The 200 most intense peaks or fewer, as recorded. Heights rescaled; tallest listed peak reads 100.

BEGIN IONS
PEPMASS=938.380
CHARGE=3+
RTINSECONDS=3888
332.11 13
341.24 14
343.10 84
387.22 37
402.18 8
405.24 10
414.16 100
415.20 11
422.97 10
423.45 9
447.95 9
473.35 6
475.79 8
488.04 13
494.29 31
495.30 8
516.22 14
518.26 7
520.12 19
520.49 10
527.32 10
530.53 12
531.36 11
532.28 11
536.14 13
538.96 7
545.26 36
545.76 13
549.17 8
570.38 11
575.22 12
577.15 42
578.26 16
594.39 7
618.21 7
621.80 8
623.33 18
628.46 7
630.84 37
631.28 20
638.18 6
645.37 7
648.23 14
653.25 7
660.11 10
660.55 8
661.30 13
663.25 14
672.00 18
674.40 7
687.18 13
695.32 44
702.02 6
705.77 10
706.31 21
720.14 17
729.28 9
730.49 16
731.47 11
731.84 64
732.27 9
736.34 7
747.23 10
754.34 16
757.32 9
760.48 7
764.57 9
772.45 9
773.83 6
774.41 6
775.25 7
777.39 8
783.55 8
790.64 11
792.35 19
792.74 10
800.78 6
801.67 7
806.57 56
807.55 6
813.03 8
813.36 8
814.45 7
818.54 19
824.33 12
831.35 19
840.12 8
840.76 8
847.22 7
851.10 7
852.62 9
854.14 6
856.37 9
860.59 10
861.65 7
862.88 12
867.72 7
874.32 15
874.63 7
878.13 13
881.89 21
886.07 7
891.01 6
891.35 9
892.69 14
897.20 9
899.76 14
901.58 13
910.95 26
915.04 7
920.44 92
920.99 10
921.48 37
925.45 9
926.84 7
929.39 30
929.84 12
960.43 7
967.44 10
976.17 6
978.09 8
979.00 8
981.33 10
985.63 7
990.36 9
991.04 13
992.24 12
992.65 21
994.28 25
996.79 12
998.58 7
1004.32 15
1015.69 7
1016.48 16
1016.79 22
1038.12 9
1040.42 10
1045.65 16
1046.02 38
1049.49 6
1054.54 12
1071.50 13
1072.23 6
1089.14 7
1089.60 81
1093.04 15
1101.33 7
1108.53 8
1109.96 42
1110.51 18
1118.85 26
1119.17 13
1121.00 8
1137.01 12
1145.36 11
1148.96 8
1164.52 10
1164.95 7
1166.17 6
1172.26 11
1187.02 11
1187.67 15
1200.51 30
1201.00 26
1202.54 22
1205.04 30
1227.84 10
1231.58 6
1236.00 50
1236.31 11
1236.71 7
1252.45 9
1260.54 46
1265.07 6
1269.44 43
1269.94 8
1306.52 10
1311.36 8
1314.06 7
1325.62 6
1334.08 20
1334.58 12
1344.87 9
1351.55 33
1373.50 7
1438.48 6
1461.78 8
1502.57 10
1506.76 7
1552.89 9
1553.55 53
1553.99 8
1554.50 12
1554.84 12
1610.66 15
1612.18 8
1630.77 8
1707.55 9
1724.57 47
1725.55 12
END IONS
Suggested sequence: C[Carbamidomethyl]AQ[Ammonia-loss]AYEQC[Carbamidomethyl]GGKDSDGNPWGTKDEEK, probability 75%
Fragment matches:
  343.10 b3
  405.24 y3
  414.16 b4
  415.20 b4 isotope
  520.12 y4
  545.26 y9 2+
  577.15 b5
  578.26 b5 isotope
  630.84 y11 2+
  648.23 y5
  706.31 b6
  731.84 y13 2+
  777.39 b14 2+
  806.57 y7
  807.55 y7 isotope
  862.88 b16 2+
  881.89 y16 2+
  990.36 y18 2+
  992.65 y8
  994.28 b8
  1004.32 b18 2+
  1054.54 y19 2+
  1089.60 y9
  1108.53 b10
  1119.17 y20 2+
  1200.51 y21 2+
  1205.04 b22 2+
  1236.00 y22 2+
  1260.54 y11
  1269.44 b23 2+
  1334.08 b24 2+
  1351.55 b12
  1438.48 b13
  1553.55 b14
  1610.66 b15
  1724.57 b16
  1725.55 b16 isotope

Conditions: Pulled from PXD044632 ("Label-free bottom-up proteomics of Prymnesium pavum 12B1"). The analysed material came from Prymnesium parvum. The sample: strain: 12B1; material: lyophilized cell pellet; extract: tryptic peptides (urea/SDS lysate). Peptides were generated by digestion with trypsin. Instrument used: Orbitrap Fusion. Fragmentation used: CID. Expect fragment mass errors of up to 0.5 m/z.